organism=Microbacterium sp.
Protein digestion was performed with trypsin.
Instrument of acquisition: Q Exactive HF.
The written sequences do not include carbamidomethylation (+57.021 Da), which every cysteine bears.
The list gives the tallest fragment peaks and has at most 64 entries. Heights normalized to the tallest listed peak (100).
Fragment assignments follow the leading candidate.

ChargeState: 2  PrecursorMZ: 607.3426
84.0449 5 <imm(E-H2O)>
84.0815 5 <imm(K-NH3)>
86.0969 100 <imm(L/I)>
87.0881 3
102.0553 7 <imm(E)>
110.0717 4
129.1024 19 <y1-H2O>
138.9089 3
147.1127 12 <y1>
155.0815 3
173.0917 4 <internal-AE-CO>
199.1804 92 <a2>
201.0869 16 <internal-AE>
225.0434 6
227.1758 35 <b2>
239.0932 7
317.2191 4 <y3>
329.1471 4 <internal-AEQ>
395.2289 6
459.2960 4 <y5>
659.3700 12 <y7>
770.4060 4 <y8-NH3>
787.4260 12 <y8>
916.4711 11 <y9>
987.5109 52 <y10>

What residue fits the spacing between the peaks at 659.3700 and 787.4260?
The peaks are 128.0560 apart, matching glutamine (Q) with residue mass 128.0586.

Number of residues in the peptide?
12 residues long.

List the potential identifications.
- LIAEQAEAAGIK	99%